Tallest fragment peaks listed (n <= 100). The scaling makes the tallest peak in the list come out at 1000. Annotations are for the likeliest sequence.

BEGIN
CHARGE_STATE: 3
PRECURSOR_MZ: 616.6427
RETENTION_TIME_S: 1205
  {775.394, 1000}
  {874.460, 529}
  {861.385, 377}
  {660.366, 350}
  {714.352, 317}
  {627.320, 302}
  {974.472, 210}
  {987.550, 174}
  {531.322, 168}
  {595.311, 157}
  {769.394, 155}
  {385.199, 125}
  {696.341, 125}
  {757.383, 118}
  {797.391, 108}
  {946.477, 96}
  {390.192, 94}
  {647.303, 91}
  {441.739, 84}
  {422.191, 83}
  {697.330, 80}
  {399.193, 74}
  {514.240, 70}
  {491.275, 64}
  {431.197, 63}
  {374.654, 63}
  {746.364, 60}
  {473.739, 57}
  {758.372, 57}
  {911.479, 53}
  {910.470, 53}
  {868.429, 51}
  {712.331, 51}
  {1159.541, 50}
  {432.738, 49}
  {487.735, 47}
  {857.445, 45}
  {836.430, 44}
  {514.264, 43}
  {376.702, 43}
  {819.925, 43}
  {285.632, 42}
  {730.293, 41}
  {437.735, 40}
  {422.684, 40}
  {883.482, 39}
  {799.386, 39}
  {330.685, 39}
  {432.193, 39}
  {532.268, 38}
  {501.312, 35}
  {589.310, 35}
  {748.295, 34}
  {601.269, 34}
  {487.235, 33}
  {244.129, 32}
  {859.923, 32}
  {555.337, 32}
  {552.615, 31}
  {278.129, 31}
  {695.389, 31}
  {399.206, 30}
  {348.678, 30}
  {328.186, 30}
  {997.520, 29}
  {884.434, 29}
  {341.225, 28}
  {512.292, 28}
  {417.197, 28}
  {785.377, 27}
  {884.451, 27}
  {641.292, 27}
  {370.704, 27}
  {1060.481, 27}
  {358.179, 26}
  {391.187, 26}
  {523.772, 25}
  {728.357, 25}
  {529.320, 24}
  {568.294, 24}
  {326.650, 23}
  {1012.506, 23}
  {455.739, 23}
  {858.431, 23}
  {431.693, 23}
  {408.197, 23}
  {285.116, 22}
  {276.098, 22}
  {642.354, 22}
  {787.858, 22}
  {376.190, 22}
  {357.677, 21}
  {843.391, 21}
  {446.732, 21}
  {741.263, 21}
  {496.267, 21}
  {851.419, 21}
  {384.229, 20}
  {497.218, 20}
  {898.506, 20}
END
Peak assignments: 244.129: y2-18, 328.186: int(LVD), 330.685: y5(2+), 348.678: b6-18(2+), 357.677: b6(2+), 384.229: b3, 399.206: int(NRQ), 422.191: b7-18(2+), 422.684: b7-17(2+), 431.197: b7(2+), 437.735: y7(2+), 487.735: b8(2+), 512.292: b4, 514.264: int(DELR), 531.322: y4, 595.311: precursor-64(3+), 627.320: b5, 642.354: y5-18, 660.366: y5, 696.341: b6-18, 697.330: b6-17, 714.352: b6, 757.383: y6-18, 758.372: y6-17, 775.394: y6, 785.377: b13-17(2+), 797.391: b7-64, 851.419: b14(2+), 861.385: b7, 874.460: y7, 910.470: b8-64, 911.479: b8-64 M+1, 946.477: a8, 974.472: b8, 987.550: y8
Assignment: LNRQDSM(ox)LVDELRDK - confident
Modifications: oxidation on M7 | Elemental formula: C75H130N24O28S | Calculated monoisotopic mass: 1846.9207 Da | Precursor error: -7.8 ppm | Intensity explained: 65% | Cleavages seen: 10 of 14 | Taxon: Mus musculus | Precursor neutral mass: 1846.906 Da | Stretches of unproven order: L1-R3, L12-D14

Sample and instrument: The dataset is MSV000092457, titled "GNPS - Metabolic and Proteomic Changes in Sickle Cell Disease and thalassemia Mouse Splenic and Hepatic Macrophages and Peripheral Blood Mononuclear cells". Origin (species): Mus musculus. Experimental condition: material: spleen macrophages; health: beta-thalassemia; genotype: Hbbth3/+ (heterozygous beta1/beta2 globin deletion). The digest was prepared with trypsin. Analysis was carried out on timsTOF Pro 2.